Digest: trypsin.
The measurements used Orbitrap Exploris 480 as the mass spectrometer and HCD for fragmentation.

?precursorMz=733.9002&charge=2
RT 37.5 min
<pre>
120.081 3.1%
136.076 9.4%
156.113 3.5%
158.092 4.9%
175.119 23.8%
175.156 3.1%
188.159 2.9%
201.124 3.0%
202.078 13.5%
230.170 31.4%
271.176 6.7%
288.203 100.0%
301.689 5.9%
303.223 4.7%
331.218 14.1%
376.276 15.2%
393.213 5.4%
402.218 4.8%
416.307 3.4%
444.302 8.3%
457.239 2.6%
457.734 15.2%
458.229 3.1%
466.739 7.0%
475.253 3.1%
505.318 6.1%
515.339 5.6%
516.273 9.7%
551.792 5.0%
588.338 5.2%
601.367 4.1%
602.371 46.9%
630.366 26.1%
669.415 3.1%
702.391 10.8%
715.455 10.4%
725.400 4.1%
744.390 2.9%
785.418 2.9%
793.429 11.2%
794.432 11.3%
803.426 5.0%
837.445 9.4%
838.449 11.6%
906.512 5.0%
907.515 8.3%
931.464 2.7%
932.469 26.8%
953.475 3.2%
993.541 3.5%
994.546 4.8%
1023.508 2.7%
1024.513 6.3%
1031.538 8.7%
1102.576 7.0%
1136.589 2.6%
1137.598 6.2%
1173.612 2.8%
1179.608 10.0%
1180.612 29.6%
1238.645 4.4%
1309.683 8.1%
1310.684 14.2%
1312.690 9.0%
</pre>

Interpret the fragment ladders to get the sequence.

The precursor, m/z 733.9002 with charge state 2+, has neutral mass 1465.786 Da.

The y-ion series, read from the C-terminus, with a start of 19.018 (water plus a proton):
y1 175.119: +156.101 = R
y2 288.203: +113.084 = L/I
y? 837.445: +549.242 = a gap that this step does not resolve
y? 1023.508: +186.063 = a gap that fits W, or A + D, or E + G (order open)
y? 1136.589: +113.081 = L/I
Step from the final y ion to the whole peptide (MH+): 330.20 = T with the terminal +229.16

b series, reading in from the N-terminus, initial value a proton (1.007):
b1 331.218: +330.211 = T with the terminal +229.16
b2 444.302: +113.084 = L/I
b3 515.339: +71.037 = A
b4 630.366: +115.027 = D
b5 793.429: +163.063 = Y
b6 906.512: +113.083 = L/I
b7 993.541: +87.029 = S
b? 1179.608: +186.067 = a gap that fits W, or A + D, or E + G (order open)
Step from the last b ion to MH+ less water: 269.17 = a gap that fits L/I + R (order open)

Reading, N- to C-terminus: (tmt)-TLADYLS<gap 186.067>LR (unresolved stretches are given as masses). Any L could be I.

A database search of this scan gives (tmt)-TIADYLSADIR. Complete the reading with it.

The gap of 186.067 is AD, calculated 186.064.
The peptide's calculated mass is 1465.798 Da.

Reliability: probable
Assigned peaks: immonium Y = 136.076, y1-NH3 = 158.092, y1 = 175.119, cleaved tag = 230.170, y2-NH3 = 271.176, y2 = 288.203, a1 = 303.223, b1 = 331.218, a2 = 416.307, b2 = 444.302, y4-NH3 = 457.239, b3 = 515.339, a4 = 602.371, b4 = 630.366, p-NH3++ = 725.400, b5 = 793.429, b5 13C = 794.432, y7 = 837.445, b6 = 906.512, b7 = 993.541, y9 = 1023.508, y10 = 1136.589, b9 = 1179.608